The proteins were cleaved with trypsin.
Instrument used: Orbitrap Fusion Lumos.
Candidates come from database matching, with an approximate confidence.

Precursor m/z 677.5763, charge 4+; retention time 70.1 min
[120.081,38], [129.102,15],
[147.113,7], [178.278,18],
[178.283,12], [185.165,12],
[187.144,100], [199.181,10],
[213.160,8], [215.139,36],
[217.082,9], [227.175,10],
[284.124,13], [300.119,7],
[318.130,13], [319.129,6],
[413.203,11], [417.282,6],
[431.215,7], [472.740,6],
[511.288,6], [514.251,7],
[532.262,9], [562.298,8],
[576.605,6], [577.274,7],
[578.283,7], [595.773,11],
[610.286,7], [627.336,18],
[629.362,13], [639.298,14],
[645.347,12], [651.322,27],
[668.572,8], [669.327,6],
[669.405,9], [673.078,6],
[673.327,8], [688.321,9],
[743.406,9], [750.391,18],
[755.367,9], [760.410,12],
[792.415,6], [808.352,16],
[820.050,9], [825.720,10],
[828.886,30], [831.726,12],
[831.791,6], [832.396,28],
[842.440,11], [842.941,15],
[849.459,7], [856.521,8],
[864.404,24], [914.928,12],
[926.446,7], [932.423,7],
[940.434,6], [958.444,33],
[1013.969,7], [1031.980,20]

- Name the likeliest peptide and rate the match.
  TITDTLFSTAM[Oxidation]ETFM[Oxidation]LENPDAAKK
Confidence in the match: 0.99
Lower-ranked matches: n/a

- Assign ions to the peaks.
  y1 +K 147.11
y4 +AAK 417.28
y6 +PD 629.36
y7 +N 743.41
y13^2 755.37
y14^2 +M[Oxidation] 828.89
y15^2 +A 864.40
y15^3 576.61
y16^2 +T 914.93
y16^3 610.29
y17^2 +S 958.44
y17^3 639.30
y18^2 +F 1031.98
y18^3 688.32
y22^3 831.73
b2 +TI 215.14
b4 +TD 431.22
b5 +T 532.26
b6 +L 645.35
b7 +F 792.42
y1-H2O 129.10
y17-CH4SO^2 926.45
b4-H2O 413.20
b5-H2O 514.25
b6-H2O 627.34
a2 187.14
parent-H2O^4 673.08
parent-NH3^4 673.33
int(TD) 217.08
int(PDA) 284.12
int(TDT-H2O) 300.12
int(TDT) 318.13
imm F 120.08

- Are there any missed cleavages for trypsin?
  Cleavage did not occur after K23; the total is 1.